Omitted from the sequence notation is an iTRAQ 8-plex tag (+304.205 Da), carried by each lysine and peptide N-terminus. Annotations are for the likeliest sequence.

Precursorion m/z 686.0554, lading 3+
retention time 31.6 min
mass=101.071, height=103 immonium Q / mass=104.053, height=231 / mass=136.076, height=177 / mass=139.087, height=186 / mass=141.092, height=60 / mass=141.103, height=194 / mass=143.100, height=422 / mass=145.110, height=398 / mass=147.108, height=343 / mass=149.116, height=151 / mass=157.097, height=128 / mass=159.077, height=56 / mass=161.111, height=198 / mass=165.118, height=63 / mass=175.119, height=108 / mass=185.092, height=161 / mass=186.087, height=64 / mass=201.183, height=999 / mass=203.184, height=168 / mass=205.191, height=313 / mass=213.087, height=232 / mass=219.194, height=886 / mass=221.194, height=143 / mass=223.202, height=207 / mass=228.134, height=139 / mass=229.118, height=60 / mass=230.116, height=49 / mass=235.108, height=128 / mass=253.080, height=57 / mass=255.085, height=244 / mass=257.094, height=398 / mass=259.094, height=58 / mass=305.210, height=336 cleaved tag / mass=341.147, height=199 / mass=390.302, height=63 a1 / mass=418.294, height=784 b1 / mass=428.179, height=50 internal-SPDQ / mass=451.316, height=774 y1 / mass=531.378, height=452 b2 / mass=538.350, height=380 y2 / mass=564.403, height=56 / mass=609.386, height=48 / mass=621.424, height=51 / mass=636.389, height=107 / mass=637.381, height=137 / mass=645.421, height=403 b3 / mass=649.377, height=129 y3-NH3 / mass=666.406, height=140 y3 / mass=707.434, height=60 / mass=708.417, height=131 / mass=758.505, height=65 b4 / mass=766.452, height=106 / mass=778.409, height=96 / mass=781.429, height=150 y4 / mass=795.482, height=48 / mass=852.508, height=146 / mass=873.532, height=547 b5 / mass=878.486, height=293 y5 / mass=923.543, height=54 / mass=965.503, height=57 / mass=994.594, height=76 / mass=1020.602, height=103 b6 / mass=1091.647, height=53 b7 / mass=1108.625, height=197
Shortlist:
  LINIDFASPDQSK, 0.99
PTMs: only the fixed ones; Formula: C78[13C]14H150N22[15N]2O28; Theoretical neutral mass: 2055.1462 Da; Mass error: -0.9 ppm; Intensity explained: 36%; Bond coverage: 12 of 12; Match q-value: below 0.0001; Source protein: Prolyl endopeptidase (A0A3Q1GDG3); Organism: Acanthochromis polyacanthus; Order not shown by the fragments: none

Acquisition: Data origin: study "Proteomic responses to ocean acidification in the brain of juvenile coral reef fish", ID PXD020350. Derived from Acanthochromis polyacanthus. Experimental condition: material: whole brain; time: juvenile, 5 weeks old; extract: protein, tryptic peptides, SCX fractionated; mixed channels: control and elevated CO2 (short-term, long-term, inter-generational) for sensitive and tolerant parental phenotypes. For digestion, trypsin was used. Measurements were performed with Q Exactive HF as the instrument.